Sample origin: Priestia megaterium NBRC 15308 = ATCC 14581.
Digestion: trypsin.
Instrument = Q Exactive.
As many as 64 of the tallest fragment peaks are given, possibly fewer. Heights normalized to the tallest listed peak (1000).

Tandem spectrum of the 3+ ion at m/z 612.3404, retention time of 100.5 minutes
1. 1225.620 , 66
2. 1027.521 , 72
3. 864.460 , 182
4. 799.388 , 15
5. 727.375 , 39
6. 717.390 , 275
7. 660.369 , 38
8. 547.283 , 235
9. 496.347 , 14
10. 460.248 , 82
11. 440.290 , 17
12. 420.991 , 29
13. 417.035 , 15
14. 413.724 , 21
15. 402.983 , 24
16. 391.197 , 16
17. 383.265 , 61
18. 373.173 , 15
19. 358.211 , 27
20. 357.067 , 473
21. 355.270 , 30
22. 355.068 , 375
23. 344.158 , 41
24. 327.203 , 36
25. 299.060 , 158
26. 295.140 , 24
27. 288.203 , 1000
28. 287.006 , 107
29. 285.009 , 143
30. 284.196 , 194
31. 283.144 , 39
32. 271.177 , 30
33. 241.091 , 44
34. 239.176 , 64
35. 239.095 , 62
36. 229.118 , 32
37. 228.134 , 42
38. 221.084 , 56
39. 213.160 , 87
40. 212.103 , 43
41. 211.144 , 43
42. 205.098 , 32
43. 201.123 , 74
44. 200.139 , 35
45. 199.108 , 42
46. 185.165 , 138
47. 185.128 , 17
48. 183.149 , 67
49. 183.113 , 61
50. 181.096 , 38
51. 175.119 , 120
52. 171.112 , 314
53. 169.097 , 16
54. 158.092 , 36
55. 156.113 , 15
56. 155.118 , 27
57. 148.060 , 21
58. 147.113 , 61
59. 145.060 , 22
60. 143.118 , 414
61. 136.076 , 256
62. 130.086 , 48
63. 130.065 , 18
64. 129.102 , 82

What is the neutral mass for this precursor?
The calculation (m/z − 1.00728) × 3 returns 1833.999 Da.

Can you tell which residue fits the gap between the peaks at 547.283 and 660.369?
That is a gap of 113.086, so it matches leucine or isoleucine (L/I) (residue mass 113.084).

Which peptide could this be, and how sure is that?
AVLVINPTYFGISGDLR
Certainty: very strong, 99%

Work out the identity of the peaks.
immonium Y 136.08, a2 143.12, int. SG 145.06, y1-17 158.09, b2 171.11, y1 175.12, int. PT-18 181.10, int. IS-18 183.11, int. VL-28 185.17, int. PT 199.11, int. IN-28 200.14, int. IS 201.12, int. FG 205.10, int. NP 212.10, int. VL 213.16, int. IN 228.13, int. DL 229.12, y2-17 271.18, b3 284.20, y2 288.20, int. VIN 327.20, a4 355.27, int. ISGD 373.17, b4 383.27, int. LVIN 440.29, y4 460.25, b5 496.35, y5 547.28, y6 660.37, y7 717.39, y8 864.46, y9 1027.52, y11 1225.62

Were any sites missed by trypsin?
Zero missed sites.